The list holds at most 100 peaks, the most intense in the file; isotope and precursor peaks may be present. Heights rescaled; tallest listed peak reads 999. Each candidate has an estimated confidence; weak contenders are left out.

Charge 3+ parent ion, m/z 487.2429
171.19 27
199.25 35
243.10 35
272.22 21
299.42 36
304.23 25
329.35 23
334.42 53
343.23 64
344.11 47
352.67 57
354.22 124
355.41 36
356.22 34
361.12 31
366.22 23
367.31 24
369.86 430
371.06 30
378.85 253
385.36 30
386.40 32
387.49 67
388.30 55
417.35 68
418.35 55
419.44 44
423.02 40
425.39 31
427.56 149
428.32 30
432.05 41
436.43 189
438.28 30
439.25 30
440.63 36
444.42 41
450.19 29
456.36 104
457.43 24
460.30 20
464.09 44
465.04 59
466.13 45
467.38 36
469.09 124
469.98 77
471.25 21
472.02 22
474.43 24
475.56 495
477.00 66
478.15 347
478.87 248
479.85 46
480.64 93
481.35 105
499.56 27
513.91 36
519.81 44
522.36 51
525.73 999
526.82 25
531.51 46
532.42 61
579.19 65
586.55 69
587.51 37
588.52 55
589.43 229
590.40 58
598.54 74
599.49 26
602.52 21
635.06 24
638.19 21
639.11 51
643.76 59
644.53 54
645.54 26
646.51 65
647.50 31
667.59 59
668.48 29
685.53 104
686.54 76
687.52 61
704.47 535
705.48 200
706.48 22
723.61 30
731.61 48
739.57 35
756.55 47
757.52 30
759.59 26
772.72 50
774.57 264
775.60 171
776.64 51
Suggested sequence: RDLVNSADGDLER - very high, 99%
Monoisotopic mass: 1458.7063 Da
Precursor error: +0.4 ppm
Cleavages seen: 8 of 12
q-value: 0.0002
Measured neutral mass: 1458.707 Da
Identified fragments: y3 417.35 | y4 532.42 | y5 589.43 | y6 704.47 | b2 272.22 | b3 385.36 | b5 598.54 | b6 685.53 | b7 756.55 | b7++ 378.85 | b8++ 436.43 | b7-H2O++ 369.86 | b8-H2O++ 427.56 | precursor-H2O+++ 481.35 | y5 M+1 590.40 | b5 M+1 599.49 | y6 M+1 705.48

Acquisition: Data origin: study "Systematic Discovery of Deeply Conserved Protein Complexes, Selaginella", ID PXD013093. The biological source of the sample is Selaginella moellendorffii. Sample details: run type: fraction series; material: green tissue; extract: native protein extract, size exclusion chromatography; fraction: SEC fraction 12. The proteins were cleaved with trypsin. Mass spectrometer used: Orbitrap Fusion Lumos. Fragment masses are of low resolution, good to about 0.5 m/z.